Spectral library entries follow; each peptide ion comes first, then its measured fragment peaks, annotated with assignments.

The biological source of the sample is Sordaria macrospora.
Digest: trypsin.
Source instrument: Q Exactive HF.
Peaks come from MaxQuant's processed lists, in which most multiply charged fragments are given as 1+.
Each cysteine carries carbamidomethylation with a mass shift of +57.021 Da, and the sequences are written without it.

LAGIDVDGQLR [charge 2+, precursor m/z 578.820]
1113.623 / 69
1043.553 / 164 [y10]
972.511 / 470 [y9]
915.502 / 102
914.534 / 102
830.493 / 42
815.473 / 62
802.408 / 816 [y7]
801.436 / 171
785.374 / 43 [y7-NH3]
730.401 / 88
702.380 / 106
687.381 / 317 [y6]
659.360 / 60
635.316 / 40
588.314 / 360 [y5]
521.792 / 43
517.304 / 56
473.284 / 369 [y4]
435.202 / 42
404.217 / 61
387.190 / 46
386.204 / 39
369.179 / 46
357.176 / 61 [internal-AGID]
342.202 / 65
341.182 / 44
327.240 / 171
323.171 / 61
299.172 / 54 [internal-GQL]
288.204 / 49 [y2]
286.141 / 102 [internal-GID]
251.123 / 36
243.133 / 310
242.150 / 424 [b3]
229.120 / 45 [internal-ID]
215.139 / 202
214.155 / 38 [a3]
201.124 / 46 [internal-ID-CO]
201.088 / 83
200.104 / 37
197.129 / 48
187.108 / 51
185.165 / 79
185.129 / 376 [b2]
175.119 / 200 [y1]
173.129 / 129
173.093 / 108
171.113 / 108 [internal-GI]
159.113 / 85
159.092 / 87
157.134 / 402 [a2]
155.083 / 71
147.113 / 71
143.118 / 297 [internal-GI-CO]
136.076 / 90
129.103 / 96
120.081 / 116
110.072 / 47
102.056 / 65
101.072 / 42 [Q immonium]
86.097 / 999 [L/I immonium]
84.082 / 49
84.045 / 52 [Q-NH3 immonium]
Confidence: 99%

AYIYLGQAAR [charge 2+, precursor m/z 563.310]
1401.710 / 68
1106.537 / 70
1081.528 / 182
1077.516 / 84
911.481 / 93
892.499 / 66
891.508 / 164 [y8]
778.422 / 681 [y7]
774.423 / 83
739.321 / 149
738.340 / 46
721.310 / 88
693.365 / 49
686.374 / 99
644.325 / 66
630.359 / 489
627.356 / 52
615.354 / 377 [y6]
600.311 / 50
559.324 / 125
548.265 / 45
533.258 / 52
521.265 / 63
502.270 / 533 [y5]
488.280 / 44
429.733 / 50
389.241 / 46
381.239 / 101
348.193 / 235 [b3]
303.167 / 68
300.168 / 46 [y3-NH3]
277.155 / 143 [internal-YI]
276.156 / 87
274.141 / 81
261.160 / 115
258.144 / 93
256.129 / 265
250.119 / 107
249.160 / 219 [internal-YI-CO]
244.129 / 79
235.108 / 525 [b2]
233.165 / 333
229.154 / 81
227.177 / 106
207.113 / 513 [a2]
201.123 / 72
199.181 / 178
187.144 / 61
185.165 / 85
183.150 / 121
175.119 / 215 [y1]
159.077 / 49
157.134 / 45
147.113 / 206
136.076 / 494 [Y immonium]
130.087 / 103
129.103 / 329
120.081 / 317
110.072 / 199
102.056 / 105
101.072 / 57 [Q immonium]
86.097 / 999 [L/I immonium]
84.081 / 224
84.045 / 68 [Q-NH3 immonium]
Confidence: 90%

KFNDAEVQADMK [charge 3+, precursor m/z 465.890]
820.389 / 40 [y7]
817.413 / 45
804.384 / 76 [b7]
715.406 / 81
705.314 / 581 [b6]
691.346 / 240 [y6]
688.292 / 73 [b6-NH3]
687.324 / 139
677.334 / 62
602.324 / 160
592.278 / 389 [y5]
591.313 / 41
586.297 / 202
576.274 / 379 [b5]
575.250 / 455 [y5-NH3]
574.267 / 188 [y5-H2O]
559.251 / 95 [b5-NH3]
531.278 / 81
505.241 / 640 [b4]
488.215 / 38 [b4-NH3]
487.228 / 68 [b4-H2O]
464.220 / 578 [y4]
459.237 / 97
430.156 / 114 [internal-NDAE]
393.180 / 207 [y3]
390.215 / 131 [b3]
377.145 / 44 [internal-FND]
361.211 / 272
315.130 / 154 [internal-QAD]
301.114 / 73 [internal-NDA]
298.103 / 100
297.120 / 143
293.651 / 111
287.636 / 39 [y5-H2O(2+)]
278.154 / 999 [y2]
246.182 / 112
246.155 / 115
231.113 / 74
228.135 / 167 [internal-VQ]
217.081 / 156
211.107 / 40
207.113 / 557
201.124 / 93
200.104 / 76 [internal-QA]
199.181 / 84
199.108 / 69
189.087 / 71
185.165 / 95
183.113 / 169
175.119 / 201
173.129 / 226
171.113 / 71
159.076 / 45
155.118 / 36
147.113 / 522 [y1]
136.076 / 132
130.086 / 150 [y1-NH3]
130.050 / 135
129.103 / 509 [y1-H2O]
120.081 / 237 [F immonium]
110.072 / 79
104.053 / 102 [M immonium]
102.056 / 327 [E immonium]
101.072 / 190 [Q immonium]
Confidence: 99%

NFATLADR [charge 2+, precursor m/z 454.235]
758.387 / 81
729.439 / 130
721.390 / 109
646.352 / 449 [y6]
645.355 / 36
628.369 / 85
608.308 / 165
575.315 / 247 [y5]
557.376 / 60
532.271 / 69
501.329 / 176
474.262 / 65
437.213 / 62
411.722 / 100
361.182 / 68 [y3]
347.719 / 86
310.156 / 57
308.680 / 62
279.097 / 38
272.175 / 147
262.119 / 113 [b2]
255.150 / 149
247.119 / 36
245.091 / 63 [b2-NH3]
242.150 / 63
235.107 / 260
234.124 / 480 [a2]
231.109 / 66
229.118 / 38
222.141 / 54
221.129 / 37
218.150 / 53
217.098 / 138
201.124 / 205
200.141 / 100
187.144 / 59
187.107 / 72
185.165 / 61
183.112 / 49
175.119 / 412 [y1]
175.086 / 99
171.149 / 57
171.113 / 60
170.060 / 266
166.061 / 67
159.092 / 226
158.093 / 79 [y1-NH3]
155.081 / 67
147.113 / 198
143.118 / 167
136.076 / 351
130.086 / 129
130.066 / 126
129.103 / 207
120.081 / 414 [F immonium]
110.072 / 229
102.055 / 99
101.072 / 49
88.040 / 174 [D immonium]
86.097 / 999 [L/I immonium]
84.082 / 175
84.045 / 127
72.082 / 518
70.066 / 287
Confidence: 99%

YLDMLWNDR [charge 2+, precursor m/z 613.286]
1236.733 / 189
1218.720 / 14
1139.681 / 64
1062.506 / 141 [y8]
1042.597 / 22
949.421 / 725 [y7]
935.424 / 78
932.390 / 24 [y7-NH3]
886.503 / 21
834.393 / 261 [y6]
703.354 / 227 [y5]
660.363 / 30
605.310 / 55
590.269 / 344 [y4]
577.314 / 19
573.244 / 25 [y4-NH3]
572.341 / 26
557.289 / 33
460.245 / 14
458.237 / 53
447.223 / 15
404.190 / 82 [y3]
392.182 / 287 [b3]
387.158 / 28
360.159 / 80 [internal-LDM]
315.170 / 16
305.182 / 24
305.116 / 17
290.147 / 26 [y2]
286.139 / 29
277.155 / 156 [b2]
249.160 / 654 [a2]
247.076 / 41 [internal-DM]
243.135 / 15
242.151 / 18
233.165 / 22
233.129 / 23
229.120 / 25 [internal-LD]
219.080 / 25 [internal-DM-CO]
213.087 / 28
201.124 / 28 [internal-LD-CO]
185.165 / 19
185.129 / 17
183.150 / 18
175.120 / 232 [y1]
173.129 / 33
169.097 / 17
159.092 / 60 [W immonium]
158.093 / 18 [y1-NH3]
157.134 / 24
147.113 / 38
141.102 / 15
136.076 / 999 [Y immonium]
130.086 / 30
129.103 / 128
129.066 / 16
120.081 / 150
119.050 / 24
110.072 / 28
104.053 / 34 [M immonium]
102.056 / 24
101.071 / 37
91.055 / 18
86.097 / 313 [L/I immonium]
Confidence: 99%